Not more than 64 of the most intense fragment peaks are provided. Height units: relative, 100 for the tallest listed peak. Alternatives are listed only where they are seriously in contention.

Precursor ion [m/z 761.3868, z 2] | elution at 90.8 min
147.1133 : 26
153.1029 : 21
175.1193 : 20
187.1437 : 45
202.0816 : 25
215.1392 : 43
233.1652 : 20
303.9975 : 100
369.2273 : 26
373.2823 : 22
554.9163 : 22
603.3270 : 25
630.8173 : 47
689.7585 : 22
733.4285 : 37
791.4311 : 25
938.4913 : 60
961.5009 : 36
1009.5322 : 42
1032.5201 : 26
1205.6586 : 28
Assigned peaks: 147.1133 = y1 +K | 791.4311 = y7 | 938.4913 = y8 +F | 1009.5322 = y9 +A | 1205.6586 = y11 +PV | 603.3270 = y11 2+ | 202.0816 = b2 +SN
Hits:
1) SNDPVAFALAEM(+15.99)LK (prob. 90%)
Mods: oxidation on M12
Theoretical neutral mass: 1520.7545 Da
Precursor error: +3.0 ppm
Matched intensity: 32%
Bond coverage: 6 of 13
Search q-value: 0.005
From protein: Tropomodulin-1 (TMOD1, A0JNC0)
Position in protein: 236-249

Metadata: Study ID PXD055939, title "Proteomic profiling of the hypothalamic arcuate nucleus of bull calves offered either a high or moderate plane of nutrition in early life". Sample source (organism): Bos taurus. Experimental condition: material: hypothalamic arcuate nucleus. Protease: trypsin. These are HCD spectra acquired on Q Exactive HF.